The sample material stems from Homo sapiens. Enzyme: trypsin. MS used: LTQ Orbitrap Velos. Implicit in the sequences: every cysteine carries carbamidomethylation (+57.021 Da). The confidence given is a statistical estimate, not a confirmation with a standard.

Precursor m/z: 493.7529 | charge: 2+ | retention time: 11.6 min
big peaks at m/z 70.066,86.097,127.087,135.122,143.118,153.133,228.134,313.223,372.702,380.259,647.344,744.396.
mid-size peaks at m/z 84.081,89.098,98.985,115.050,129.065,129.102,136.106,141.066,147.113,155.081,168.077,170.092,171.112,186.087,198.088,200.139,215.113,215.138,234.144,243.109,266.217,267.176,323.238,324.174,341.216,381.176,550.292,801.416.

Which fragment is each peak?
153.13 → y1 +K[+6.0201]
267.18 → y3 +GG
550.29 → y6 +GPE
647.34 → y7 +P
324.17 → y7++
744.40 → y8 +P
372.70 → y8++
801.42 → y9 +G
115.05 → b2 +GG
186.09 → b3 +A
243.11 → b4 +G
135.12 → y1-H2O
136.11 → y1-NH3
168.08 → b3-H2O
215.11 → a4
381.18 → int PGPE
70.07 → immonium P

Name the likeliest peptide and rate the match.
GGAGPPGPEGGK[+6.0201]
P(correct): 99%

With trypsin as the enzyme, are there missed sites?
There are none.